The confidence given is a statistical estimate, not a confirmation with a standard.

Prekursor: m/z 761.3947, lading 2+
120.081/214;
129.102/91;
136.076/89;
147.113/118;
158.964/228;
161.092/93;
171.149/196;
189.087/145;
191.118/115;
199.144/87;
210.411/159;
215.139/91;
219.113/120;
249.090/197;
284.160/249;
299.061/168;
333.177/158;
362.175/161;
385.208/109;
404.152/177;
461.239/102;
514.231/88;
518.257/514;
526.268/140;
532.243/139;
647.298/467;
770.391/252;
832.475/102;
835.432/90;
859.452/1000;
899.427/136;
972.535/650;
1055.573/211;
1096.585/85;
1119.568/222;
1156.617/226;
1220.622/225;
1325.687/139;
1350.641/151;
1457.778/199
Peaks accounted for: 859.452 (y8) | 972.535 (y9) | 518.257 (y5) | 647.298 (y6) | 284.160 (b3-18) | 1156.617 (y11-64) | 1220.622 (y11) | 1119.568 (y10) | 1055.573 (y10-64) | 249.090 (int TM[Oxidation]) | 362.175 (int LTM[Oxidation]) | 333.177 (y3) | 189.087 (b2) | 532.243 (b5-18) | 147.113 (y1) | 385.208 (b4-18) | 461.239 (y4) | 161.092 (a2) | 215.139 (int TL) | 129.102 (y1-18)
Match: STLTM[Oxidation]IVIEGQGEK
Estimated confidence: very high
Modified residues: oxidation on M5; Calculated mass: 1520.7756 Da; Explained intensity: 64%; Residues whose order the peaks leave open: S1-T2, V7-I8, G12-E13

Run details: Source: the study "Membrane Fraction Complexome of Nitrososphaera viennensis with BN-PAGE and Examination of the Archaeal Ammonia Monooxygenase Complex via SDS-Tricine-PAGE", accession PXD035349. Species of origin: Nitrososphaera viennensis EN76. Sample conditions: strain: EN76; material: membrane fraction; medium: freshwater medium with ammonium chloride and pyruvate; setting: continuous bioreactor culture; extract: n-dodecyl-beta-D-maltoside solubilised membrane proteins, gel bands. enzyme=trypsin. Instrument | Q Exactive HF. These are deconvoluted peaks, so an ion of higher charge, the precursor included, can appear at its 1+ m/z.